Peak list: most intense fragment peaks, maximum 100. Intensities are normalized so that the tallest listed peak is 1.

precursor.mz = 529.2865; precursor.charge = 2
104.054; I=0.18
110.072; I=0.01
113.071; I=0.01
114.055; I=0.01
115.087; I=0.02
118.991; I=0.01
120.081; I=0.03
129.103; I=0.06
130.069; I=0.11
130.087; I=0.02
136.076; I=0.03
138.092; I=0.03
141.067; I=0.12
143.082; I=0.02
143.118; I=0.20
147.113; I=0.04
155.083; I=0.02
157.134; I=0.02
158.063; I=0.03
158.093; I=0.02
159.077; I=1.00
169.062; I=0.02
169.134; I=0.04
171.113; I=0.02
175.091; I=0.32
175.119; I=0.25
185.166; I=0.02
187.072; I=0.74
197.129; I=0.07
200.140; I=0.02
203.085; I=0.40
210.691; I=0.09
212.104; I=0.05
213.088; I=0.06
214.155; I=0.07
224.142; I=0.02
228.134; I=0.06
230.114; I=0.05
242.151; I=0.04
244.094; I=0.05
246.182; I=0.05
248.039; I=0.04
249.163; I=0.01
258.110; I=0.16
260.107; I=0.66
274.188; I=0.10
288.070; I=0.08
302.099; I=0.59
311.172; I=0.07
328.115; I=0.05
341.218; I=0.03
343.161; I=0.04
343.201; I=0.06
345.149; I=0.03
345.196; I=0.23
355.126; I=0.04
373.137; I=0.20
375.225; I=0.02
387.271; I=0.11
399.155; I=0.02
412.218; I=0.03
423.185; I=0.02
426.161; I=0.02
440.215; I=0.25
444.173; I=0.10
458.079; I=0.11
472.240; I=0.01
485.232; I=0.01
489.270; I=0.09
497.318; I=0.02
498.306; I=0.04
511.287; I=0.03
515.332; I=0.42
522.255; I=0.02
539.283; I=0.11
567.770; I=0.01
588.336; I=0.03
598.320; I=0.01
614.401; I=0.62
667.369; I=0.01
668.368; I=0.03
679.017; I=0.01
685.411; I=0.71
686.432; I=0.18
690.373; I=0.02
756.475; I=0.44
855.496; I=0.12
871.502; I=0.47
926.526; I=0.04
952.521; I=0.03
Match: DADAAVQIVR (prob. 0.99)
Precursor mass error: +2.0 ppm
Share of listed intensity explained: 53%
Bond coverage: 8 of 9
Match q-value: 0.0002
Protein match: Bifunctional purine biosynthesis protein PurH (purH, P12048)
Protein positions: 254-263
Organism: Bacillus subtilis
Annotated peaks: 115.087 is internal AA-28, 143.082 is internal AA, 143.118 is internal AV-28, 158.093 is y1-17, 159.077 is a2, 169.062 is b2-18, 171.113 is internal AV, 175.119 is y1, 187.072 is b2, 200.140 is internal VQ-28, 214.155 is internal QI-28, 228.134 is internal VQ, 242.151 is internal QI, 258.110 is internal ADA, 274.188 is y2, 302.099 is b3, 341.218 is internal VQI, 355.126 is b4-18, 373.137 is b4, 387.271 is y3, 426.161 is b5-18, 444.173 is b5, 497.318 is y4-18, 498.306 is y4-17, 515.332 is y4, 614.401 is y5, 756.475 is y7, 871.502 is y8

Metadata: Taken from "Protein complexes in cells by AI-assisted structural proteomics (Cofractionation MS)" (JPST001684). The biological material was derived from Bacillus subtilis subsp. subtilis str. 168. Recorded for this sample: strain: 168. Cleaved with trypsin. Data acquired on Q Exactive.